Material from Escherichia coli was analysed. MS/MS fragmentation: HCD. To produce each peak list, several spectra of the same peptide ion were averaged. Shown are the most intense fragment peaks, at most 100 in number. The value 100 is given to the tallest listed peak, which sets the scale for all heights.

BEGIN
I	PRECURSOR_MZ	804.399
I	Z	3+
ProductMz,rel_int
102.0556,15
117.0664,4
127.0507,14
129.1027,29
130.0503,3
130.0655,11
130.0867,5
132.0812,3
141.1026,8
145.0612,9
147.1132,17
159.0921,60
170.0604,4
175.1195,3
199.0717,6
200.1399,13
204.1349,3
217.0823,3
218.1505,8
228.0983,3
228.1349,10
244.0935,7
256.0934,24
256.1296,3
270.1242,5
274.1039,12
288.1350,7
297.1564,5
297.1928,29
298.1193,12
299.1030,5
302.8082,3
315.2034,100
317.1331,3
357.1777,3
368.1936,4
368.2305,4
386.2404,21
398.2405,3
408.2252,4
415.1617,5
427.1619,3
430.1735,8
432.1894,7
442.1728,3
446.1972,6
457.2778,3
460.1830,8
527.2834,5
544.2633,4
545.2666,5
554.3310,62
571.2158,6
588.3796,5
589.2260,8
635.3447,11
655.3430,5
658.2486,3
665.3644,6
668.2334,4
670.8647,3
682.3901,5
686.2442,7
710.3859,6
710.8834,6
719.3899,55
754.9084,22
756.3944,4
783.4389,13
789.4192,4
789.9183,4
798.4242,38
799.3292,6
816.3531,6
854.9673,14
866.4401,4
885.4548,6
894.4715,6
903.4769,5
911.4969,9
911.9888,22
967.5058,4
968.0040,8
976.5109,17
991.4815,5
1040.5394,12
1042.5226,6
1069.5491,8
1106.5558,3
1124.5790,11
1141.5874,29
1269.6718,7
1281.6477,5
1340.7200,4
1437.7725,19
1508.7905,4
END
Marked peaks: y1 +K = 147.11; y2 +A = 218.15; y3 +P = 315.20; y4 +A = 386.24; y5 +A = 457.28; y6 +P = 554.33; y7 +Q = 682.39; y8 +T = 783.44; y9 +Q = 911.50; y10 +E = 1040.54; y11 +T = 1141.59; y12 +K = 1269.67; y12(2+) = 635.34; y13 +A = 1340.72; y13(2+) = 670.86; y14 +P = 1437.77; y14(2+) = 719.39; y15(2+) +A = 754.91; y16(2+) +S = 798.42; y17(2+) +L = 854.97; y18(2+) +N = 911.99; y19(2+) +E = 976.51; y20(2+) +W = 1069.55; b2 +GS = 145.06; b3 +E = 274.10; b4 +W = 460.18; b5 +E = 589.23; b7 +NL = 816.35; y1-18 = 129.10; y1-17 = 130.09; y2-18 = 200.14; y3-18 = 297.19; y4-18 = 368.23; y7-17 = 665.36; y9-17 = 894.47; y14-18(2+) = 710.39; y14-17(2+) = 710.88; y16-18(2+) = 789.42; y16-17(2+) = 789.92; y18-17(2+) = 903.48; y19-18(2+) = 967.51; y19-17(2+) = 968.00; b2-18 = 127.05; b3-18 = 256.09; b4-18 = 442.17; b5-18 = 571.22; b6-17 = 686.24; b7-17 = 799.33; a2 = 117.07; a4 = 432.19; int. SE-18 = 199.07; int. SE = 217.08; int. NL = 228.13; int. EN = 244.09; int. SAP = 256.13; int. QPA = 297.16; int. ENL = 357.18; int. QPAA = 368.19; int. PAKT = 398.24; int. PAAPA = 408.23; int. WEN = 430.17; int. PAKTE = 527.28; int. PAKTEQ = 655.34; imm. E = 102.06; imm. W = 159.09
Best match: GSEWENLSAPAKTEQTQPAAPAK
Reliability: 0.99
Other possibilities: none in contention
Mods: none
Calculated mass: 2410.1765 Da
Explained intensity: 85%
Bonds covered: 21 of 22
Species: Escherichia coli